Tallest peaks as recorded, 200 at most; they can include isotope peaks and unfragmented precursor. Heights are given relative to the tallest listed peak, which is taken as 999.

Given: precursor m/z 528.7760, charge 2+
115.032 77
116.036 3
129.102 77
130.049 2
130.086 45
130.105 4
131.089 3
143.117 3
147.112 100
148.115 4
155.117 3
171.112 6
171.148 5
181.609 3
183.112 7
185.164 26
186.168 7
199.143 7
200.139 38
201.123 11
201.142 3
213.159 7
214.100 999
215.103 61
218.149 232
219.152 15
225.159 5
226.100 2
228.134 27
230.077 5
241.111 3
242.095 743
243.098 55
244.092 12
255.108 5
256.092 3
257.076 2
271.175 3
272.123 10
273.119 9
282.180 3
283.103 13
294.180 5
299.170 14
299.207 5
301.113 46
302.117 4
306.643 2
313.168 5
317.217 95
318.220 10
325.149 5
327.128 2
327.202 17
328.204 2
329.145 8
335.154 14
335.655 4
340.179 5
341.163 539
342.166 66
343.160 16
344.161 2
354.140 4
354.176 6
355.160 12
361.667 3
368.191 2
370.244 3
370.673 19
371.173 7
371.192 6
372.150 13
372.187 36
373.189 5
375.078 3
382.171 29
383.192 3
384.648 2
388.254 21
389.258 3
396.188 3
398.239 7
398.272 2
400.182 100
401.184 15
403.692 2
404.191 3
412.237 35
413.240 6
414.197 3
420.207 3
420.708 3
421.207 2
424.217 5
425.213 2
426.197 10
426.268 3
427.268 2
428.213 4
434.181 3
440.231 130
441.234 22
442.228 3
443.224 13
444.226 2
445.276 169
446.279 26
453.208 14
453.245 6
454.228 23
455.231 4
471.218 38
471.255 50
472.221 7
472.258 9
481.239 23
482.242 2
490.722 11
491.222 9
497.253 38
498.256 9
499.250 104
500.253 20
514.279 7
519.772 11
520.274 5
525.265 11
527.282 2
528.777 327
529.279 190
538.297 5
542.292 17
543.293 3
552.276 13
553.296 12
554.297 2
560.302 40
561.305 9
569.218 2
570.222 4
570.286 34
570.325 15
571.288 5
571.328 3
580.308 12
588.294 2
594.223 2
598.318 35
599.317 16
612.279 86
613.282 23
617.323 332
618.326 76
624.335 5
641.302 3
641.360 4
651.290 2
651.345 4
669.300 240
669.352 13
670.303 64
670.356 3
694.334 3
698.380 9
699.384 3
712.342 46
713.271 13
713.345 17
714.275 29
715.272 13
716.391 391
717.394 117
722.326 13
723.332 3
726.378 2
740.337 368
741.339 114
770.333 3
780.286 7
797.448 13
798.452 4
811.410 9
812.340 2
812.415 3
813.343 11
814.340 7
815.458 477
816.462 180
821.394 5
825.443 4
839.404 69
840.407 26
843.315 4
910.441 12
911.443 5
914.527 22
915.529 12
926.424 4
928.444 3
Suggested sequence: (+27.99)-LVHSM(+15.99)QVAK (about even); or LVH(+15.99)S(+27.99)MQVAK (less likely); or LVHM(+15.99)S(+27.99)QVAK (less likely); or LVHS(+27.99)M(+15.99)QVAK (less likely)
Precursor neutral mass: 1055.537 Da
Peak identities for the first candidate: 129.10 [y1-H2O] | 130.09 [y1-NH3] | 130.11 [y1-H2O 13C] | 131.09 [y1-NH3 13C] | 147.11 [y1] | 148.12 [y1 13C] | 200.14 [y2-H2O] | 201.12 [y2-NH3] | 201.14 [y2-H2O 13C] | 213.16 [a2] | 218.15 [y2] | 219.15 [y2 13C] | 299.21 [y3-H2O] | 306.64 [b5 2+] | 317.22 [y3] | 318.22 [y3 13C] | 361.67 [b6-H2O 2+] | 370.67 [b6 2+] | 371.17 [b6 2+ 13C] | 420.21 [b7 2+] | 420.71 [b7 2+ 13C] | 421.21 [b7 2+ 13C2] | 427.27 [y4-H2O] | 445.28 [y4] | 446.28 [y4 13C] | 519.77 [precursor-H2O 2+] | 520.27 [precursor-H2O 2+ 13C] | 528.78 [precursor 2+] | 529.28 [precursor 2+ 13C] | 612.28 [b5] | 613.28 [b5 13C] | 712.34 [a6] | 713.35 [a6 13C] | 722.33 [b6-H2O] | 723.33 [b6-H2O 13C] | 740.34 [b6] | 741.34 [b6 13C] | 811.41 [a7] | 812.42 [a7 13C] | 821.39 [b7-H2O] | 839.40 [b7] | 840.41 [b7 13C] | 910.44 [b8] | 911.44 [b8 13C]

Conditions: Sample organism: Mus musculus. Conditions of this sample: material: neutrophils; treatment: fMLP; bait GST-Rac1-G15A; extract: GST-Rac1-G15A pull-down, high-pH reversed-phase fractions. Proteolytic enzyme: trypsin. Spectra were acquired by HCD fragmentation; the instrument was Orbitrap Fusion Lumos.